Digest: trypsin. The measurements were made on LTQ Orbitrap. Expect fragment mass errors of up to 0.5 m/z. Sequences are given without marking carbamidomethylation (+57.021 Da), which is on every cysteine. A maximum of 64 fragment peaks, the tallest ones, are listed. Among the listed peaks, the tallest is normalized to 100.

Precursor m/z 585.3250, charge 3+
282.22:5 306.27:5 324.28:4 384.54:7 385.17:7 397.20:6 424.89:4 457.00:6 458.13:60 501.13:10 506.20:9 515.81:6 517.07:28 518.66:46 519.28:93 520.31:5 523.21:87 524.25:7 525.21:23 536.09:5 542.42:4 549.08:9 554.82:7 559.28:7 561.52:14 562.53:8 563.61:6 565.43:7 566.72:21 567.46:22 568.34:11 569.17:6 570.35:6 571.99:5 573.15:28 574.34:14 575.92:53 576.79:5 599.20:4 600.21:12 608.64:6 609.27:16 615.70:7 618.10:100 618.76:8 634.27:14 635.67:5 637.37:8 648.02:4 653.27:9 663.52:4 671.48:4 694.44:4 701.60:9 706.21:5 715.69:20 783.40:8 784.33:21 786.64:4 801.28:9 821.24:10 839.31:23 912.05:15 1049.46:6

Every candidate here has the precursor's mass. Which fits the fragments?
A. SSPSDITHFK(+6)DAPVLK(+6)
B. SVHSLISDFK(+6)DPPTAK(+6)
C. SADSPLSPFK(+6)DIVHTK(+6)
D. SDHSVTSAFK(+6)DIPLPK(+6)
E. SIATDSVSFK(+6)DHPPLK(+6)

B fits best. Matched b and y ions by option: 3 for A, 15 for B, 5 for C, 3 for D and 3 for E.

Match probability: 99%
Fragment annotation: 519.28 (y5+), 634.27 (y6+ +D), 458.13 (y8++ +FK(+6)), 515.81 (y9++ +D), 559.28 (y10++ +S), 615.70 (y11++ +I), 784.33 (y14++ +HSL), 523.21 (y14+++), 324.28 (b3+ +SVH), 637.37 (b6+ +SLI), 839.31 (b8+ +SD), 618.10 (b11++ +FK(+6)D), 801.28 (b15++), 506.20 (b5-H2O+), 609.27 (b11-H2O++ or a6+), 715.69 (b13++ or y13++), 520.31 (y5+ M+1)